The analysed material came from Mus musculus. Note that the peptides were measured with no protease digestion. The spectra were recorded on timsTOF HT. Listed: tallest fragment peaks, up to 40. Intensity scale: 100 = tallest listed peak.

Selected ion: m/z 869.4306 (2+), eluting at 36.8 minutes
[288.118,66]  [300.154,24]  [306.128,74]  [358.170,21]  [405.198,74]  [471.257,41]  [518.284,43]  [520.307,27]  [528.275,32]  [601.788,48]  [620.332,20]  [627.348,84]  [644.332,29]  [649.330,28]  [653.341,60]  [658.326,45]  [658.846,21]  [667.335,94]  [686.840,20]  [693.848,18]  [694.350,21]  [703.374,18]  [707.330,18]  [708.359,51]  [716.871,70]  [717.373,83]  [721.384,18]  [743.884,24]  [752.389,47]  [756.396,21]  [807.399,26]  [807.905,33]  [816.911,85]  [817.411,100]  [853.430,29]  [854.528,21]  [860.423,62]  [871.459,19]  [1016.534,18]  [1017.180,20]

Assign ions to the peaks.
817.411 → b16²⁺+i
667.335 → b13²⁺
816.911 → b16²⁺
627.348 → b7
717.373 → b14²⁺+i
306.128 → y3
405.198 → y4
716.871 → b14²⁺
288.118 → y3-H2O
860.423 → precursor-H2O²⁺
708.359 → b14-NH3²⁺
601.788 → b12-H2O²⁺
752.389 → b15²⁺
658.326 → b13-H2O²⁺
518.284 → y5
471.257 → b5
807.905 → b16-H2O²⁺
528.275 → b6
853.430 → y8
743.884 → b15-NH3²⁺
300.154 → int(VAE)
358.170 → b4
756.396 → b8

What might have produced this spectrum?
GDGKIGVEEFSTLVAES
Estimated confidence: 99%